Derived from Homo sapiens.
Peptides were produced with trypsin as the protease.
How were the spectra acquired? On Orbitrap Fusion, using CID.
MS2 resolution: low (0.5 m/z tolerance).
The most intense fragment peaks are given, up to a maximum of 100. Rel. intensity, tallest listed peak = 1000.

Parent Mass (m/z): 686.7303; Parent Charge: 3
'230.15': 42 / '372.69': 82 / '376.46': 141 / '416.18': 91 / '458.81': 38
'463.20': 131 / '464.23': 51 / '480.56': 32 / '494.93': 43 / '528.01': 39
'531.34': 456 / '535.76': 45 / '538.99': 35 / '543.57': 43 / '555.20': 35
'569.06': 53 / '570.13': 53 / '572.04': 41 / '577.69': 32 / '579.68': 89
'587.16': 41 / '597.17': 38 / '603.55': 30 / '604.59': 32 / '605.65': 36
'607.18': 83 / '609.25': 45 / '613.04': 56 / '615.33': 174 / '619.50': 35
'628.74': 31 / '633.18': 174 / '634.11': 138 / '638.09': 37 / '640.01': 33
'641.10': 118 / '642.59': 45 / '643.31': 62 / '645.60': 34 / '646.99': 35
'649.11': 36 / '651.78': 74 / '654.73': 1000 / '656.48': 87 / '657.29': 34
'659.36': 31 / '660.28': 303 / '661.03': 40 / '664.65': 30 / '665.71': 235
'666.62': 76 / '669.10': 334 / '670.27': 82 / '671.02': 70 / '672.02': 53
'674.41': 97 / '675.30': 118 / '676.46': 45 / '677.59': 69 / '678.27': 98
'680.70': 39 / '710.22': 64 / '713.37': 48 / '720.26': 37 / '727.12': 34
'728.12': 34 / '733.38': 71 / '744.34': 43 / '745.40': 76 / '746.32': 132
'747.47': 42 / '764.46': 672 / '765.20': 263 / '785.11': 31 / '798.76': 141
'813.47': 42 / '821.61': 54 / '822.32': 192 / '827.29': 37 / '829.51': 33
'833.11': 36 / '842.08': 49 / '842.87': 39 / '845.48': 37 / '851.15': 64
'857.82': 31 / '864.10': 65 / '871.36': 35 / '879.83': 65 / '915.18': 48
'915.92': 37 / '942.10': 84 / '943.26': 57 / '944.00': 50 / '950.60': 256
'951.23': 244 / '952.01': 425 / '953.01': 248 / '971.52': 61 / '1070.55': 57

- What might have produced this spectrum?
  [+229.1629]-ADDGRPFPQVIK[+42.0106]SK[+229.1629]
Match confidence: confident
Next best: none

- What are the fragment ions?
  b5^2: 372.69
b2: 416.18
y2: 463.20
y2+i: 464.23
b3: 531.34
b9^2: 607.18
y3-H2O: 615.33
y3: 633.18
b5: 744.34
y4: 746.32
y4+i: 747.47
y11^2: 764.46
b12^2: 798.76
y12^2: 822.32
y5: 845.48
y7: 1070.55

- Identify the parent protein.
  Fructose-bisphosphate aldolase A (ALDOA, P04075), residues 88 to 101.

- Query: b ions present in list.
  b2, b3, b5, b9 and b12.

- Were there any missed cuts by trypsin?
  No, none.

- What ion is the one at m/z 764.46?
  The ion y11^2 accounts for m/z 764.46: the last 11 residues (GRPFPQVIKSK), charge 2+.